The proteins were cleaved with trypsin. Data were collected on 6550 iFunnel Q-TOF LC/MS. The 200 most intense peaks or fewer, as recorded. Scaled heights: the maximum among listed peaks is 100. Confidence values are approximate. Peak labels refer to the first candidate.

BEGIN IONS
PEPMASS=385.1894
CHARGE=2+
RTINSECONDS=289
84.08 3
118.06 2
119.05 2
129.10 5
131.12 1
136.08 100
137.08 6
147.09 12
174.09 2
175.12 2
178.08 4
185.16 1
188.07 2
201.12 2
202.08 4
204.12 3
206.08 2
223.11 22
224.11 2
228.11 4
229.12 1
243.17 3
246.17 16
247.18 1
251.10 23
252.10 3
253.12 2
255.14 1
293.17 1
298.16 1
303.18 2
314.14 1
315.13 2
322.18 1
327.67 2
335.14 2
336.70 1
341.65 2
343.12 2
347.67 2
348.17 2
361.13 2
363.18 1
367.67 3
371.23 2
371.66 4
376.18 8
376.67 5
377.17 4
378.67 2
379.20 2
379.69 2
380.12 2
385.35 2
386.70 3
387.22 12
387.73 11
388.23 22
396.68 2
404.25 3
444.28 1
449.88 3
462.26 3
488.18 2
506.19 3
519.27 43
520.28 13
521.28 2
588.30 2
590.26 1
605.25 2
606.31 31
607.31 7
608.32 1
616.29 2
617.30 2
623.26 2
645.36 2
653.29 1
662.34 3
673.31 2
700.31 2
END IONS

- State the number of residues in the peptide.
  The peptide has 7 residues.

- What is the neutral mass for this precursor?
  768.364 Da, found by subtracting 1.00728 from the m/z and multiplying the difference by 2.

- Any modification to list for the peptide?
  No reportable modification.

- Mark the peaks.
  462.26	y4
519.27	y5 +G
606.31	y6 +S
251.10	b2 +YS
623.26	b6
588.30	y6-H2O
506.19	b5-H2O
605.25	b6-H2O
223.11	a2
376.18	parent-H2O^2+
376.67	parent-NH3^2+
201.12	internal EV-CO
229.12	internal EV
361.13	internal SGSE
136.08	immonium Y
137.08	immonium Y 13C
252.10	b2 13C
520.28	y5 13C
521.28	y5 13C2
607.31	y6 13C
608.32	y6 13C2

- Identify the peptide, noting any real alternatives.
  YSGSEVK
Chance of being right: 0.95

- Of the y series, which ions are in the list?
  y4, y5 and y6.

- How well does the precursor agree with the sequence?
  Theoretical m/z = 385.1900, thus error = -1.5 ppm.

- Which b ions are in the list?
  b2 and b6.

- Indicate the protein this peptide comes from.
  Co-chaperonin GroES (groS, G4SW71), residues 70 to 76.